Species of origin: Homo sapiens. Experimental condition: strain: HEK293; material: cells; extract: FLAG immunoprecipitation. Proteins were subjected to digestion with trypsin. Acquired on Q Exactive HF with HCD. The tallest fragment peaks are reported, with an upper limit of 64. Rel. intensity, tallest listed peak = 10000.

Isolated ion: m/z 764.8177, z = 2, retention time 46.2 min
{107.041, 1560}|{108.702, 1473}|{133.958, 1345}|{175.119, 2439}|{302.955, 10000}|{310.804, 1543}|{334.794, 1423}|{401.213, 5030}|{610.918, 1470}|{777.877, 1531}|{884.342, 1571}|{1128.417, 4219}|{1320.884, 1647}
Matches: {"[-17.0265]-QRGWEEDEDPER": "90%"}
PTMs: cyclisation to pyroglutamate on the N-terminus; Precursor error: -1.2 ppm; Matched intensity: 38%; Backbone bonds with an ion: 3 of 11; Protein match: U4/U6.U5 tri-snRNP-associated protein 1 (SART1, O43290); Observed mass: 1527.621 Da
Interpreted peaks: 175.12 y1+, 401.21 y3+, 884.34 b7+, 1128.42 b9+